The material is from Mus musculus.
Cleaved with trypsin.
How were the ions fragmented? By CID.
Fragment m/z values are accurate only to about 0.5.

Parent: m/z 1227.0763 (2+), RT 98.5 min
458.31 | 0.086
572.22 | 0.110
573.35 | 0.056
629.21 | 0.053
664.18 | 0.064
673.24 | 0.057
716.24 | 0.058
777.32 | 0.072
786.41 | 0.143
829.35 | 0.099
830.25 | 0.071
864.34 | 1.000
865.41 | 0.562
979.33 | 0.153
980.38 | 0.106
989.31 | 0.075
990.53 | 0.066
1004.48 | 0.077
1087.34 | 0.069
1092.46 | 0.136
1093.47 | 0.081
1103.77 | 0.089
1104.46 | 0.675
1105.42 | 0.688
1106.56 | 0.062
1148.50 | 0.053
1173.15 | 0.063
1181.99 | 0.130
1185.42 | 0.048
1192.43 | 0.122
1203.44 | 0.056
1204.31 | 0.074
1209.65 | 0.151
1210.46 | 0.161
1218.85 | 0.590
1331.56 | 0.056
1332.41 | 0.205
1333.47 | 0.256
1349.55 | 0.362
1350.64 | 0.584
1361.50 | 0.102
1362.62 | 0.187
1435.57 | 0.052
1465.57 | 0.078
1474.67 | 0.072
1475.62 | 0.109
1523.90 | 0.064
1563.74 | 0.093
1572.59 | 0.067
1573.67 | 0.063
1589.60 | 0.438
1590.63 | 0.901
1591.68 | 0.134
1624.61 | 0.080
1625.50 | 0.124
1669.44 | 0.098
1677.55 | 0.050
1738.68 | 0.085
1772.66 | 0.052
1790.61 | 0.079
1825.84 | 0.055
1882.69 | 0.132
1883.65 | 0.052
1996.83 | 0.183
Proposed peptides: {"[+229.1629]-VENGSLC[+57.0215]DQEIDSIC[+57.0215]SIER": "99%"}
Formula: C96[13C]4H166N27[15N]O39S2 | Precursor mass error: -1.3 ppm | Explained intensity: 51% | Measured neutral mass: 2452.138 Da | Residues whose order the peaks leave open: V1-E2, C7-D8, Q9-E10, C15-R19
Peaks accounted for: b2 at 458.31, b3 at 572.22, b3 M+1 at 573.35, b4 at 629.21, y5 at 664.18, b5 at 716.24, y6 at 777.32, b6 at 829.35, y7 at 864.34, y7 M+1 at 865.41, y8 at 979.33, y8 M+1 at 980.38, b8-NH3 at 1087.34, y9 at 1092.46, y9 M+1 at 1093.47, b8 at 1104.46, y10-H2O at 1203.44, precursor-NH3++ at 1218.85, y11-H2O at 1331.56, a10 at 1333.47, y11 at 1349.55, b10 at 1361.50, b11 at 1474.67, b12-NH3 at 1572.59, b12-NH3 M+1 at 1573.67, b12 at 1589.60, y13 at 1624.61, b14-NH3 at 1772.66